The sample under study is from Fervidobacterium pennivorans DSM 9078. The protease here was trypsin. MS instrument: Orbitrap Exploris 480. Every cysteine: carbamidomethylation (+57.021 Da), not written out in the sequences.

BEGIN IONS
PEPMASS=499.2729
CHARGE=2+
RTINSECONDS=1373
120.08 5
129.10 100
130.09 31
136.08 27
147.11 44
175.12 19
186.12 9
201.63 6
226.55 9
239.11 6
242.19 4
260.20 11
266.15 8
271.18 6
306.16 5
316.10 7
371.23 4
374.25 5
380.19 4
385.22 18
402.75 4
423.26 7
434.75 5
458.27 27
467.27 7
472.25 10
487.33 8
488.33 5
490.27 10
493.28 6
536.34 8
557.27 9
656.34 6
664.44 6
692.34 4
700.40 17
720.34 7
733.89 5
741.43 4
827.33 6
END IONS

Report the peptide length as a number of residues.
8 amino acid residues.

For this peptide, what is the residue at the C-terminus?
Lysine, K.

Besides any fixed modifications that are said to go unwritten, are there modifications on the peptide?
Yes, the peptide is modified: oxidation on M3.

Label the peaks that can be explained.
147.11,y1 +K
260.20,y2 +L
423.26,y3 +Y
536.34,y4 +L
664.44,y5 +K
434.75,y7^2 +GM[Oxidation]
129.10,y1-18
130.09,y1-17
242.19,y2-18
402.75,y7-64^2
316.10,b3-18
557.27,b5-18
720.34,b6-18
467.27,p-64^2
490.27,p-18^2
136.08,imm(Y)

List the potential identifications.
EGM[Oxidation]KLYLK
Probability: 0.99

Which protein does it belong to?
Small ribosomal subunit protein uS4 (rpsD, H9UD70), residues 15 to 22.

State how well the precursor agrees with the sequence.
Calc. m/z 499.2730, error -0.2 ppm.

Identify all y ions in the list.
y1, y2, y3, y4, y5 and y7.

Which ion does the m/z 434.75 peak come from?
Ion y7^2 is the peak at m/z 434.75: the last 7 residues (GMKLYLK), charge 2+.